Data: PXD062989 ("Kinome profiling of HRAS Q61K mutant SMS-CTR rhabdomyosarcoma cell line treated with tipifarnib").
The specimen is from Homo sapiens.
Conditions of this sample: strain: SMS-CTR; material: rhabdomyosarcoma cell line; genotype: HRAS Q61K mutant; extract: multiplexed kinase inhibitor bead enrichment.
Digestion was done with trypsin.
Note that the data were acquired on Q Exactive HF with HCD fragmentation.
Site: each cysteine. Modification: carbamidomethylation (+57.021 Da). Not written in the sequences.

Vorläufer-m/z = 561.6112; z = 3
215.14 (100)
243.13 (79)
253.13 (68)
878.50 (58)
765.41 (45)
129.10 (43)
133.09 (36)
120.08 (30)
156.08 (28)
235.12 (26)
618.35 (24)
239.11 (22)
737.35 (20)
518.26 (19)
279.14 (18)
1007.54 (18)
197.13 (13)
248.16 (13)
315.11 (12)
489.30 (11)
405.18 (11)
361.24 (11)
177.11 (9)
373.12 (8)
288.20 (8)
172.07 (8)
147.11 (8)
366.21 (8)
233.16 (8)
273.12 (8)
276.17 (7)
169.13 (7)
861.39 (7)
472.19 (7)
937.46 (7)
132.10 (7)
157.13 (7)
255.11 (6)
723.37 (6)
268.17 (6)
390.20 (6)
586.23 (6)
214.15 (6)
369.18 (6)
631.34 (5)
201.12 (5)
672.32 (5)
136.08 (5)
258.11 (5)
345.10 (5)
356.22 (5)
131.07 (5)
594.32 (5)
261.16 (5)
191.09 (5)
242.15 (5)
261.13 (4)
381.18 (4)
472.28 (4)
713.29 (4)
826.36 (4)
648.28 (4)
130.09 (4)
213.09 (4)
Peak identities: y1 +H at 156.08 | y2 +P at 253.13 | y3 +L at 366.21 | y5 +EV at 594.32 | y6 +E at 723.37 | b2 +FK at 276.17 | b5 +PDC at 648.28 | b7 +VN at 861.39 | y2-H2O at 235.12 | imm(F) at 120.08
Top hit: FKPDCVNVEEVLPH - very strong, 99%
Precursor error: -1.0 ppm; Share of listed intensity explained: 20%; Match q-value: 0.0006; From protein: Importin-5 (IPO5, O00410); Protein's organism: Homo sapiens; Specificity: one end was not made by the enzyme